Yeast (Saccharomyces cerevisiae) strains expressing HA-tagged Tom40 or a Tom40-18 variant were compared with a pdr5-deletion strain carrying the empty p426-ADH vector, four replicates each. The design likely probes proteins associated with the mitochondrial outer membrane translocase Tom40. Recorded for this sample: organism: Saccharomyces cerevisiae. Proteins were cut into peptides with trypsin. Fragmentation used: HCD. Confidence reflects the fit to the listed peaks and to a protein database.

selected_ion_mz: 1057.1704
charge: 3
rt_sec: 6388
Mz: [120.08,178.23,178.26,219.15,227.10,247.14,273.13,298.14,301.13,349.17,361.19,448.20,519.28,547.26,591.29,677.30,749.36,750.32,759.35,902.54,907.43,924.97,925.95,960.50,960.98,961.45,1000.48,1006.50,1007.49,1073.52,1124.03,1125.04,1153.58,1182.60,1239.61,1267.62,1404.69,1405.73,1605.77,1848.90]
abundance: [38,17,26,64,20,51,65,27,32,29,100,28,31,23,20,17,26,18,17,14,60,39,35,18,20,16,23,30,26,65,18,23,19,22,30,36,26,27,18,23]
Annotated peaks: immonium F at 120.08 | a2 at 219.15 | int(PE) at 227.10 | b2 at 247.14 | int(PEA) at 298.14 | y3 at 349.17 | b3 at 361.19 | int(NWF) at 448.20 | b4 at 547.26 | y5 at 591.29 | b5-NH3 at 677.30 | y7 at 749.36 | y9 at 907.43 | y17^2 at 924.97 | y10 at 1006.50 | y20^2 at 1073.52 | y21^2 at 1124.03 | y11 at 1153.58 | y12 at 1267.62 | y13 at 1404.69 | y17 at 1848.90
Possible sequences:
* FVNWFNDTPEAPFSLHNFVSAGTELSDK (confidence 99%)
PTMs: none; Calculated monoisotopic mass: 3168.4829 Da; Mass error: +2.0 ppm; Share of listed intensity explained: 62%; Cleavages seen: 14 of 27; Measured neutral mass: 3168.489 Da; Stretches of unproven order: F1-V2, F5-D7, P9-A11, P12-L15, S20-A21, G22-T23, E24-L25, S26-K28